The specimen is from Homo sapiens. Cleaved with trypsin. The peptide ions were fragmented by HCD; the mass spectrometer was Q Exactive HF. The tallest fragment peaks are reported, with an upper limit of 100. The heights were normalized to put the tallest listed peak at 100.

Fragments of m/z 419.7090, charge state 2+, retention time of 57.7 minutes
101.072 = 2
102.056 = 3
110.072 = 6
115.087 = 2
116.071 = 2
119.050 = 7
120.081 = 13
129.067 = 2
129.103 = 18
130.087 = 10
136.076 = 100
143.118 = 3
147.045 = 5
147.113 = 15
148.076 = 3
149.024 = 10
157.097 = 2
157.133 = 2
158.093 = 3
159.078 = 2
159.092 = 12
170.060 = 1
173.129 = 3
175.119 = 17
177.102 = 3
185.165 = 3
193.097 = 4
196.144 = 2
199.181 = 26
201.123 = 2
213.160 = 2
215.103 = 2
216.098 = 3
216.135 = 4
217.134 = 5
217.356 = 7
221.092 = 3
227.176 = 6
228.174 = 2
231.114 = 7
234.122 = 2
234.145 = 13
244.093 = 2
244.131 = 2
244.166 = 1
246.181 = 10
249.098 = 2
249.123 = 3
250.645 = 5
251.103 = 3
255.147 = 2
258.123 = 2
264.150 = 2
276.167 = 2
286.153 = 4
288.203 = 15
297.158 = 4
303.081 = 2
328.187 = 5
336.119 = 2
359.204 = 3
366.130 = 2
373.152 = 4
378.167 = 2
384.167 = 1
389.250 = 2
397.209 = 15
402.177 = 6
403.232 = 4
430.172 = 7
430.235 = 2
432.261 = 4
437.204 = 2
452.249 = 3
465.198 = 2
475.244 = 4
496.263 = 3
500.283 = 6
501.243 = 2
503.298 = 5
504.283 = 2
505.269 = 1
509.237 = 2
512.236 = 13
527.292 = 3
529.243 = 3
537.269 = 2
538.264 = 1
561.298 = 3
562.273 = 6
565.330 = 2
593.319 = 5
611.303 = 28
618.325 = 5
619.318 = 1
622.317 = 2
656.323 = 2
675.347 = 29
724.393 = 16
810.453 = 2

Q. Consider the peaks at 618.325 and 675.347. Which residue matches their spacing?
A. The gap comes to 57.022. The residue that fits is glycine (G), residue mass 57.021.

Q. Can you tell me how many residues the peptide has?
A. A total of 7 residues.

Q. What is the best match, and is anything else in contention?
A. YGDAWVK
Confidence: 0.99

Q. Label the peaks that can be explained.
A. y1-H2O 129.103 | y1-NH3 130.087 | imm. Y 136.076 | y1 147.113 | imm. W 159.092 | a2 193.097 | b2 221.092 | internal GDA 244.093 | y2 246.181 | b3 336.119 | internal DAW 373.152 | internal GDAW 430.172 | y3 432.261 | y4 503.298 | y5 618.325 | y6 675.347

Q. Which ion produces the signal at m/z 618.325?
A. mz=618.325; ion=y5; description=the last 5 residues (DAWVK), charge 1+

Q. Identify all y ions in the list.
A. y1, y2, y3, y4, y5 and y6.